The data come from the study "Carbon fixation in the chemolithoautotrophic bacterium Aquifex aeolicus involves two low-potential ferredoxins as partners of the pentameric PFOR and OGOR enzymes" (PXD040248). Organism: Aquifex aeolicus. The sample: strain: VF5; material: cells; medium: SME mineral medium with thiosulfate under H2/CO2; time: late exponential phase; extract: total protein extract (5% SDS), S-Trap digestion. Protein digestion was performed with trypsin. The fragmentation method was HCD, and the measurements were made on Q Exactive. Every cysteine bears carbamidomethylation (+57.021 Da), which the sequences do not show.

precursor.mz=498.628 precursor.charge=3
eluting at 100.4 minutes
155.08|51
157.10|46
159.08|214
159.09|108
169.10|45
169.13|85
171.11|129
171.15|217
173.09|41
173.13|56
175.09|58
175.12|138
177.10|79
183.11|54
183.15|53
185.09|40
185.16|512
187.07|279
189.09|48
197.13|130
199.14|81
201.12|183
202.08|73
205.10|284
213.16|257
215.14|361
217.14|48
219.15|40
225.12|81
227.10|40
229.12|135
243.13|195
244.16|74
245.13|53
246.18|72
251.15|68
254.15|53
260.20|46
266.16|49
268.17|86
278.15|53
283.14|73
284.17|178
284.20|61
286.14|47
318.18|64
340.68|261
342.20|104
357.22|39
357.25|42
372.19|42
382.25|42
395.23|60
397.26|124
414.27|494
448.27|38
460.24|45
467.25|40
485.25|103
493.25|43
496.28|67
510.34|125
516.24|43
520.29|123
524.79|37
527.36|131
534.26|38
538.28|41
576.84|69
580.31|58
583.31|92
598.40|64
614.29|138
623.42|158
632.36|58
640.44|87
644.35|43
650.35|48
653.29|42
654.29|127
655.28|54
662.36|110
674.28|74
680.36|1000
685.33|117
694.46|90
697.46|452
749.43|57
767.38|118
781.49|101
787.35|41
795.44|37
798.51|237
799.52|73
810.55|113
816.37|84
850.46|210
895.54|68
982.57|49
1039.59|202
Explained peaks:
* 185.16 = a2+
* 213.16 = b2+
* 266.16 = y2-H2O+
* 284.17 = y2+
* 342.20 = b3+
* 382.25 = y7-H2O++
* 397.26 = y3+
* 448.27 = y8++
* 510.34 = y4+
* 520.29 = y10++
* 576.84 = y11++
* 623.42 = y5+
* 632.36 = y12-H2O++
* 694.46 = y6+
* 781.49 = y7+
* 895.54 = y8+
* 982.57 = y9+
* 1039.59 = y10+
Plausible peptides:
#1 VLELGSNSAIILHK (99%)
PTMs: none
Formula: C67H116N18O20
Calculated monoisotopic mass: 1492.8613 Da
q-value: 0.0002
Measured neutral mass: 1492.862 Da